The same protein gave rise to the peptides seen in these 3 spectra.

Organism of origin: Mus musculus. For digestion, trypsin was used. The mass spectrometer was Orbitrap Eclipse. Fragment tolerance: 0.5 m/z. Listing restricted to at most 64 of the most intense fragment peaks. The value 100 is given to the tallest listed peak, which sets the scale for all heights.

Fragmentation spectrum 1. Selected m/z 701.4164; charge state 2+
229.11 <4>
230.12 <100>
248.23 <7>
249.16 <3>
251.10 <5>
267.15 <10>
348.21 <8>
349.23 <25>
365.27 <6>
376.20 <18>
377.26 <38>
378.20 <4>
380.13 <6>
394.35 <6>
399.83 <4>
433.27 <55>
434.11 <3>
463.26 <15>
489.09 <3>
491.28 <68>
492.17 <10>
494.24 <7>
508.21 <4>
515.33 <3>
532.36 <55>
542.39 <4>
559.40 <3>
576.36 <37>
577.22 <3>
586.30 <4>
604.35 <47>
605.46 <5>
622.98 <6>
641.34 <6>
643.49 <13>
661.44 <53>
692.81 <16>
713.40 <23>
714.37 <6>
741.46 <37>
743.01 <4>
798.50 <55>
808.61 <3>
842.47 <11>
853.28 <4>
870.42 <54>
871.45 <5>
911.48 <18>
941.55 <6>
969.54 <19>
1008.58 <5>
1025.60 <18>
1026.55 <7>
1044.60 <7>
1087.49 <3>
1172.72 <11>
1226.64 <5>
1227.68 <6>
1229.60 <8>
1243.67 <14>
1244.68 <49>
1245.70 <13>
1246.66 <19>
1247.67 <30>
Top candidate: (tmt)-FNLHEVGK(tmt), 99%
Fragment assignments:
349.23: a1
376.20: y1
377.26: b1
378.20: b1 iso1
399.83: y5++
433.27: y2
434.11: y2 iso1
463.26: a2
491.28: b2
492.17: b2 iso1
515.33: y3-NH3
532.36: y3
576.36: a3
586.30: b3-H2O
604.35: b3
605.46: b3 iso1
643.49: y4-H2O
661.44: y4
713.40: a4
741.46: b4
798.50: y5
842.47: a5
870.42: b5
871.45: b5 iso1
911.48: y6
941.55: a6
969.54: b6
1025.60: y7
1026.55: b7

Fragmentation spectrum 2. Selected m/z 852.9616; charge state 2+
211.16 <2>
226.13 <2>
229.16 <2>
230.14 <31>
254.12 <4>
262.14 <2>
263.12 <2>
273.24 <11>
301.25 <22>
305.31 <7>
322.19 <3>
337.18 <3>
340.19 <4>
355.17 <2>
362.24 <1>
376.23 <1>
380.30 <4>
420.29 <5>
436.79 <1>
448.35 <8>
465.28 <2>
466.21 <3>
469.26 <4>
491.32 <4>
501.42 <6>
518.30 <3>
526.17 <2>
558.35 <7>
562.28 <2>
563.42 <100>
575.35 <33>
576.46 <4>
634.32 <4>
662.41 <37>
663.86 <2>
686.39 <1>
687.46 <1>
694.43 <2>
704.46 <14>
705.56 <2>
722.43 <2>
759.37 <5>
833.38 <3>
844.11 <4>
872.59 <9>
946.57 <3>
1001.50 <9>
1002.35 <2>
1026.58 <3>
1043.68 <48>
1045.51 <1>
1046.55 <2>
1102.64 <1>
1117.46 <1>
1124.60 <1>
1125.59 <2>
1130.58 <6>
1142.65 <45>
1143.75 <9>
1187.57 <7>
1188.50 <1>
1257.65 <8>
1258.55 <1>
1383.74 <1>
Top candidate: (tmt)-AFDVPIEEGPVFR, 99%
Fragment assignments:
273.24: a1
301.25: b1
305.31: y2-NH3
322.19: y2
420.29: a2
448.35: b2
518.30: y4
558.35: y5-NH3
563.42: b3
575.35: y5
576.46: y5 iso1
634.32: a4
662.41: b4
704.46: y6
705.56: y6 iso1
759.37: b5
833.38: y7
844.11: precursor-H2O++
872.59: b6
946.57: y8
1001.50: b7
1002.35: b7 iso1
1026.58: y9-NH3
1043.68: y9
1130.58: b8
1142.65: y10
1143.75: y10 iso1
1187.57: b9
1188.50: b9 iso1
1257.65: y11
1258.55: y11 iso1
1383.74: b11

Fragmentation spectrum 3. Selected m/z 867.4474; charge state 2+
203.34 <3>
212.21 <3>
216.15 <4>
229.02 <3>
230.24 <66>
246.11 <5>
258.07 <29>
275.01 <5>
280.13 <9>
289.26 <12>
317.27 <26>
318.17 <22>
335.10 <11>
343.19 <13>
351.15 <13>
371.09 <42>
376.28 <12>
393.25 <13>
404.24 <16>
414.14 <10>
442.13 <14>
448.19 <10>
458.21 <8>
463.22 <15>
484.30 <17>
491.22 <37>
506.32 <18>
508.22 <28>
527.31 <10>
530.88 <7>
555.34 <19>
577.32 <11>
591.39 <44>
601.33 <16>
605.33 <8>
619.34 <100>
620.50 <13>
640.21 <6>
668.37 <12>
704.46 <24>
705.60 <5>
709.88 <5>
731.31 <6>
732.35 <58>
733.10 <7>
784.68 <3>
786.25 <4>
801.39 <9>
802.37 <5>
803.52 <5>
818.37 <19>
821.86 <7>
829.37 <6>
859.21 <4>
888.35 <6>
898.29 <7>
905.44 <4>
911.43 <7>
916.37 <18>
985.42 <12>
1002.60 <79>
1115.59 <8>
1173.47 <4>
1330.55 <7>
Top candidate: (tmt)-SSSQIPSPC(cam)LIC(cam)R, 99%
Fragment assignments:
289.26: a1
317.27: b1
335.10: y2
376.28: a2
404.24: b2
448.19: y3
463.22: a3
491.22: b3
591.39: a4
601.33: b4-H2O
619.34: b4
620.50: b4 iso1
704.46: a5
732.35: b5
801.39: y6-NH3
802.37: y6-NH3 iso1
818.37: y6
829.37: b6
888.35: y7-NH3
905.44: y7
916.37: b7
985.42: y8-NH3
1002.60: y8
1115.59: y9
1173.47: b9
1330.55: y11

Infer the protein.
Glyoxalase domain-containing protein 5 (Glod5, Q9D8I3).

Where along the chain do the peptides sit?
SSSQIPSPCLICR (13-25), FNLHEVGK (68-75), AFDVPIEEGPVFR (108-120).

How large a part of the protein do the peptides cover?
23% of the sequence (34 out of 148 residues).